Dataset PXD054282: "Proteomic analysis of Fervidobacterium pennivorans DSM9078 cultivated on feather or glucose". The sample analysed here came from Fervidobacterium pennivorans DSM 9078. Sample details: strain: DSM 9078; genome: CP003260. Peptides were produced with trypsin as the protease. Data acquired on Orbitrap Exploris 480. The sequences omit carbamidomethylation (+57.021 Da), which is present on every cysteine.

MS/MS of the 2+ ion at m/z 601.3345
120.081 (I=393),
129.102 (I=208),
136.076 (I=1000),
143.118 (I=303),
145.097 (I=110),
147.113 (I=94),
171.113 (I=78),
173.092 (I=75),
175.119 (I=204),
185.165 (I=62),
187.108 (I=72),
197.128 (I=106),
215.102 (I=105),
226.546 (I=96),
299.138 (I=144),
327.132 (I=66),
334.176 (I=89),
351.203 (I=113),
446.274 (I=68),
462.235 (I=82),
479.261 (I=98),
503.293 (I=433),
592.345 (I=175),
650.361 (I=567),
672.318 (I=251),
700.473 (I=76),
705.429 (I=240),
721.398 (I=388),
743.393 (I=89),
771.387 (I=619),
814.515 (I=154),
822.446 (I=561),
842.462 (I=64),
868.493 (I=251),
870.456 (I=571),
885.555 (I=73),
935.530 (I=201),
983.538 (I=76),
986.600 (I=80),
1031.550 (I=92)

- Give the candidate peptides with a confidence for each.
  GLYYIIQGFK [0.99]

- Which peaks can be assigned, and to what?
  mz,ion
147.113,y1
351.203,y3
479.261,y4
592.345,y5
705.429,y6
868.493,y7
1031.550,y8
171.113,b2
334.176,b3
129.102,y1-18
462.235,y4-17
143.118,a2
120.081,immonium F
136.076,immonium Y